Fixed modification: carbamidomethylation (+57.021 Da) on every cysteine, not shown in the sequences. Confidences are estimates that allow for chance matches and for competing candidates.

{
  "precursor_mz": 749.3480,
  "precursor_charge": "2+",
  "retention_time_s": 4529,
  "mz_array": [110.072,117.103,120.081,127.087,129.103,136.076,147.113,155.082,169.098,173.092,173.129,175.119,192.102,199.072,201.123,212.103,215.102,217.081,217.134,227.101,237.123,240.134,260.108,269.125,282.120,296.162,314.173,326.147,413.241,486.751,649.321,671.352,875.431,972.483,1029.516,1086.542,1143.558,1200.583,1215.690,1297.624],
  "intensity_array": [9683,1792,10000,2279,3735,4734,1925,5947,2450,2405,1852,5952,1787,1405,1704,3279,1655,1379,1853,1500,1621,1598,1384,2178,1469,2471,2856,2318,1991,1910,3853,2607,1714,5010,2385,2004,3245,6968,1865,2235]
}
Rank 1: AEPGGGGPGFTFTFR
P(correct): 0.90
Precursor mass error: -15.6 ppm
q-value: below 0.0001
Protein: J domain-containing protein (DNAJB2, A0ABI8A3M4)
Protein's organism: Felis catus
Measured neutral mass: 1496.681 Da
Residues the ladder does not order: A1-E2, P8-F10, T11-F14
Assigned peaks: 175.119 y1; 671.352 y5; 486.751 y8++; 1029.516 y9; 1086.542 y10; 1143.558 y11; 1200.583 y12; 1297.624 y13; 649.321 y13++; 173.092 a2; 127.087 internal-PG-CO; 155.082 internal-PG; 212.103 internal-PGG; 227.101 internal-EP; 269.125 internal-PGGG; 326.147 internal-PGGGG; 120.081 Imm-F

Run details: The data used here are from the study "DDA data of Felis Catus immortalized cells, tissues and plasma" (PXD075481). The biological material was derived from Felis catus. Recorded for this sample: material: brain tissue; health: healthy. Peptides were generated by digestion with trypsin. How were the spectra acquired? On Q Exactive HF, using HCD.